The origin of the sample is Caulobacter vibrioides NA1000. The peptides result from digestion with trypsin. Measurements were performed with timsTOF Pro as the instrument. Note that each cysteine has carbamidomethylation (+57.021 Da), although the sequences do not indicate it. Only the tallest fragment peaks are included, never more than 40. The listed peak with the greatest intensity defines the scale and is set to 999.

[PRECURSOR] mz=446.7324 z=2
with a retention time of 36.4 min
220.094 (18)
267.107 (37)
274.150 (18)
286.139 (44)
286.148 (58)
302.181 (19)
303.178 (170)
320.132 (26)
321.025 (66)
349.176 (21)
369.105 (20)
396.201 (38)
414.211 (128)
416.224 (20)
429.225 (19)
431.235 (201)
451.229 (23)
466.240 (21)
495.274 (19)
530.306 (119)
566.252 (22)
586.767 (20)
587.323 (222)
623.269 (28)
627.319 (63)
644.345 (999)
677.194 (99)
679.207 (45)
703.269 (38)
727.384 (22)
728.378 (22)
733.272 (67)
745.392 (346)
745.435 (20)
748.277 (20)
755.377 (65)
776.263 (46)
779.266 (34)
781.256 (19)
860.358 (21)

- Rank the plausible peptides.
  FTGGVQAGR
Conf.: 0.99

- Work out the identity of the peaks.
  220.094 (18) unknown
267.107 (37) unknown
274.150 (18) unknown
286.139 (44) unknown
286.148 (58) y3-NH3
302.181 (19) unknown
303.178 (170) y3
320.132 (26) unknown
321.025 (66) unknown
349.176 (21) unknown
369.105 (20) unknown
396.201 (38) unknown
414.211 (128) y4-NH3
416.224 (20) unknown
429.225 (19) unknown
431.235 (201) y4
451.229 (23) unknown
466.240 (21) unknown
495.274 (19) unknown
530.306 (119) y5
566.252 (22) unknown
586.767 (20) unknown
587.323 (222) y6
623.269 (28) unknown
627.319 (63) y7-NH3
644.345 (999) y7
677.194 (99) unknown
679.207 (45) unknown
703.269 (38) unknown
727.384 (22) y8-H2O
728.378 (22) unknown
733.272 (67) unknown
745.392 (346) y8
745.435 (20) unknown
748.277 (20) unknown
755.377 (65) unknown
776.263 (46) unknown
779.266 (34) unknown
781.256 (19) unknown
860.358 (21) unknown

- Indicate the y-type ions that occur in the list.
  y3, y4, y5, y6, y7 and y8.

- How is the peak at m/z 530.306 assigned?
  Identity of m/z 530.306: y5 - the last 5 residues (VQAGR), charge 1+.

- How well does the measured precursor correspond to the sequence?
  The error is -6.7 ppm, given a calculated m/z of 446.7354.

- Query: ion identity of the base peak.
  The m/z 644.345 peak is y7, meaning the last 7 residues (GGVQAGR), charge 1+.